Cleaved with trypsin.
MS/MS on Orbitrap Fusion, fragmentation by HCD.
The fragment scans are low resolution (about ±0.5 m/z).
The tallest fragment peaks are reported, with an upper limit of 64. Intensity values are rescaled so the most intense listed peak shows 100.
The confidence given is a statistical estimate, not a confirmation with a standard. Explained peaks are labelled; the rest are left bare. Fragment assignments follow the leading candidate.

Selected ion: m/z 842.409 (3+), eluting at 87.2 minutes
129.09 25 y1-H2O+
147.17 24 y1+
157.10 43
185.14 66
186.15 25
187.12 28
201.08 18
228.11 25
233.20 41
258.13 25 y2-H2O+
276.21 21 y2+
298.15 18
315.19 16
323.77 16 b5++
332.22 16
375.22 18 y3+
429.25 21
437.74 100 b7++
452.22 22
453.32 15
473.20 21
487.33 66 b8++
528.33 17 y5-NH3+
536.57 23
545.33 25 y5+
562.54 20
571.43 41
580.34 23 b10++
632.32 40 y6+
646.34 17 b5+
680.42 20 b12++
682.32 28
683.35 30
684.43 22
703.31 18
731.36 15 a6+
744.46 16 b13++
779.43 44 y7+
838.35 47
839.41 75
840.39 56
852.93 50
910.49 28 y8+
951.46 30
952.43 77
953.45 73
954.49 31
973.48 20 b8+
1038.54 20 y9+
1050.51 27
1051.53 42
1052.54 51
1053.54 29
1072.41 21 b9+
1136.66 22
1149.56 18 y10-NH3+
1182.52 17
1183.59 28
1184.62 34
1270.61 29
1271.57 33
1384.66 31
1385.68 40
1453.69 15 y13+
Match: [Acetyl]-AMTYHLDVVSAEQQMFSGLVEK - 99%
Measured neutral mass: 2524.205 Da; Stretches of unproven order: A1-H5, L6-D7, A11-E12, G18-L19